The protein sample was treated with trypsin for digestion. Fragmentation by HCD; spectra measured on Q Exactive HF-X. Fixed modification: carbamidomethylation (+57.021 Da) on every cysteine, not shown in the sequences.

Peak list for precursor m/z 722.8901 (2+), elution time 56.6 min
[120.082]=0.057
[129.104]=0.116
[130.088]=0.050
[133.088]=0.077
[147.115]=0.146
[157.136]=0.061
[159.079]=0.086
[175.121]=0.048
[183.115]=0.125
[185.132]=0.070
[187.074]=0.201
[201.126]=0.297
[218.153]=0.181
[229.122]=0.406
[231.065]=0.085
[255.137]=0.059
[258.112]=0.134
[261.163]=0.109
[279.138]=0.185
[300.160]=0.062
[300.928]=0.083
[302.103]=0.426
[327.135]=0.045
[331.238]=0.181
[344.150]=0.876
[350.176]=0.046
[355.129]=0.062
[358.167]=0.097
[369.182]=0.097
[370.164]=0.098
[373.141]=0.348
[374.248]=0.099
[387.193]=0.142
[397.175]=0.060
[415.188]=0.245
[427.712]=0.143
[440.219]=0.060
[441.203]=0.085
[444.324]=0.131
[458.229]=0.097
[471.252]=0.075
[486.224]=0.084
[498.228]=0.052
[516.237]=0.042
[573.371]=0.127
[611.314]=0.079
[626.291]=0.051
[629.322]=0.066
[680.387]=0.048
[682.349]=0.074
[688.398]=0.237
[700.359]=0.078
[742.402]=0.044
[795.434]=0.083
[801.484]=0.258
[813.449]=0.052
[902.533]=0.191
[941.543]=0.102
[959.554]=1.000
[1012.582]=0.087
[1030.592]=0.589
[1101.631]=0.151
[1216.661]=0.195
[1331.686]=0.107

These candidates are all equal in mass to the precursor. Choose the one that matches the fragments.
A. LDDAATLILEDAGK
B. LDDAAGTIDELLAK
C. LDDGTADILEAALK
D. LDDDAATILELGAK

Option B, LDDAAGTIDELLAK. The b and y ions that match come to 12 for A, 17 for B, 7 for C and 7 for D.

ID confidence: 99%
Annotated peaks:
  129.104 y1-H2O
  130.088 y1-NH3
  147.115 y1
  157.136 LA-CO internal
  159.079 GT internal
  185.132 LA internal
  187.074 DA internal
  201.126 a2
  218.153 y2
  229.122 b2
  231.065 DD internal
  258.112 DAA internal
  302.103 DDA internal
  331.238 y3
  344.150 b3
  358.167 IDE internal
  373.141 DDAA internal
  387.193 a4
  397.175 b4-H2O
  415.188 b4
  444.324 y4
  458.229 a5
  471.252 IDEL internal
  486.224 b5
  573.371 y5
  626.291 b7-H2O
  688.398 y6
  801.484 y7
  902.533 y8
  941.543 y9-H2O
  959.554 y9
  1012.582 y10-H2O
  1030.592 y10
  1101.631 y11
  1216.661 y12
  1331.686 y13